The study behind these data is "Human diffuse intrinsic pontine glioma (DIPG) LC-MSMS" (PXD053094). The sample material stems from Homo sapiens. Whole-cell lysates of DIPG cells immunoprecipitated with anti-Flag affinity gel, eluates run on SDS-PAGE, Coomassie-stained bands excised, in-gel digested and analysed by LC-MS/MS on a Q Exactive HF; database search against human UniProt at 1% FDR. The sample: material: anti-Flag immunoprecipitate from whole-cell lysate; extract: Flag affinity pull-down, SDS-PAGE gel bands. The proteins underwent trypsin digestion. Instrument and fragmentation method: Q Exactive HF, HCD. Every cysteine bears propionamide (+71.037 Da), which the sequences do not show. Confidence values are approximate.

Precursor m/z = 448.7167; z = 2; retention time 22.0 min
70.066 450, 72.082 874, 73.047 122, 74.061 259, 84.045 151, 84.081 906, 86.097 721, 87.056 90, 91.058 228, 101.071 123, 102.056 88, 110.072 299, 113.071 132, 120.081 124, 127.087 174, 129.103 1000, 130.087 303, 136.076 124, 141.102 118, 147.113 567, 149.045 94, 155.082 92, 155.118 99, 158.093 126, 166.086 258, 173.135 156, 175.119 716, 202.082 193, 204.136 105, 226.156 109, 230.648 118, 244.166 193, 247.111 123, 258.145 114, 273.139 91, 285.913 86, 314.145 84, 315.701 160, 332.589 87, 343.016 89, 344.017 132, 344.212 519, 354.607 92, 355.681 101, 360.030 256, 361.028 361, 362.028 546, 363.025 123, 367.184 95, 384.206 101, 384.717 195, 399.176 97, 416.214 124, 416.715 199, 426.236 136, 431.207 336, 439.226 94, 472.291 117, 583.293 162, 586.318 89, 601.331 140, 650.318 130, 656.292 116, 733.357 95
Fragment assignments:
* 72.08 = Imm-V
* 84.05 = Imm-E-H2O
* 84.08 = Imm-K-NH3
* 101.07 = Imm-Q
* 102.06 = Imm-E
* 129.10 = y1-H2O
* 130.09 = y1-NH3
* 147.11 = y1
* 247.11 = b2
* 258.15 = y2-NH3
* 367.18 = y6-CH4SO(2+)
* 399.18 = y6(2+)
* 416.72 = p-CH4SO(2+)
* 586.32 = y5-CH4SO
* 650.32 = y5
* 733.36 = y6-CH4SO
Matches:
  VM(+15.99)M(+15.99)EVQK, 98%
Modifications: oxidation on M2 and oxidation on M3 | Molecular formula: C36H65N9O13S2 | Mass error: +5.0 ppm | Cleavages seen: 3 of 6 | Taxon: Homo sapiens | Order taken from the database: M3-Q6